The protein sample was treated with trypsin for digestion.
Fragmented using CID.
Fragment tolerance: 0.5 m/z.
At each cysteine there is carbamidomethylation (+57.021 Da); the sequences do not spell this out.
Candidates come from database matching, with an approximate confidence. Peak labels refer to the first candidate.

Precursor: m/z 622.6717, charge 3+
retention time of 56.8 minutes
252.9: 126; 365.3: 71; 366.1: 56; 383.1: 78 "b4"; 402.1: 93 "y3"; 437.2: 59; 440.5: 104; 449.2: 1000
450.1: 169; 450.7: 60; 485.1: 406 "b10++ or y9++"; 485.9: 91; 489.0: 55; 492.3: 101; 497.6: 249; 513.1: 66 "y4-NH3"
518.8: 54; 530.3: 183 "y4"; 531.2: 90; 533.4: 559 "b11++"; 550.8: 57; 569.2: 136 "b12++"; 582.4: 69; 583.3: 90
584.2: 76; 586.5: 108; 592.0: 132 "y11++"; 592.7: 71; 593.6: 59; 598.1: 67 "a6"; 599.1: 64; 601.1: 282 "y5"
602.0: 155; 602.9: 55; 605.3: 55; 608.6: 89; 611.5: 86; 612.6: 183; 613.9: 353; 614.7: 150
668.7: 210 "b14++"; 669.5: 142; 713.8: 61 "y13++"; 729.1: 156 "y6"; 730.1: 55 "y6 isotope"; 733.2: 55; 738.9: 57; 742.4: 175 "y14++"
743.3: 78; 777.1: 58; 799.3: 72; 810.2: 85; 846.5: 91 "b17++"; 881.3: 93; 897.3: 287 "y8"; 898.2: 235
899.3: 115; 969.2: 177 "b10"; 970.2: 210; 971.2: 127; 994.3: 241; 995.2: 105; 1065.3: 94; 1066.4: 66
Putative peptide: IGVIGWGSQAPAQAQNLR 0.99
Theoretical neutral mass: 1864.9908 Da | Matched intensity: 36% | Backbone bonds with an ion: 10 of 17 | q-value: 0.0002